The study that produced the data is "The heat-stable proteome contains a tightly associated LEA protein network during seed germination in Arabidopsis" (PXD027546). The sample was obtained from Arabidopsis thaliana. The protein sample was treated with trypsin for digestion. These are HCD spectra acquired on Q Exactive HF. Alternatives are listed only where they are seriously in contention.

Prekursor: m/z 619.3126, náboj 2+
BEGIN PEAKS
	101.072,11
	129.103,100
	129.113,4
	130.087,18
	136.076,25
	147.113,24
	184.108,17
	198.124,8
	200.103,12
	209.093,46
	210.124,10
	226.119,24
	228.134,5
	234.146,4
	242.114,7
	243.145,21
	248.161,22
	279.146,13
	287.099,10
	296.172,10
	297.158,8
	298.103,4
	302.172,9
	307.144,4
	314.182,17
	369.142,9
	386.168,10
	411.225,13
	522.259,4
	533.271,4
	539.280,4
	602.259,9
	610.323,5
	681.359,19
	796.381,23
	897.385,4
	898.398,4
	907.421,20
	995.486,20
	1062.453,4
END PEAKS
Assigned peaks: 101.072 imm(Q); 129.103 y1-18; 130.087 y1-17; 136.076 imm(Y); 147.113 y1; 200.103 internal AQ; 226.119 b2-17; 243.145 b2; 248.161 y2; 296.172 b3-18; 297.158 b3-17; 314.182 b3; 386.168 internal AQDA; 411.225 y3; 522.259 y4-17; 539.280 y4; 610.323 y5; 681.359 y6; 796.381 y7; 907.421 y8-17; 995.486 y9
Suggested sequence: NKAQDAAQYTK, 99%
Modified residues: none
Intensity explained: 70%
Neutral mass: 1236.611 Da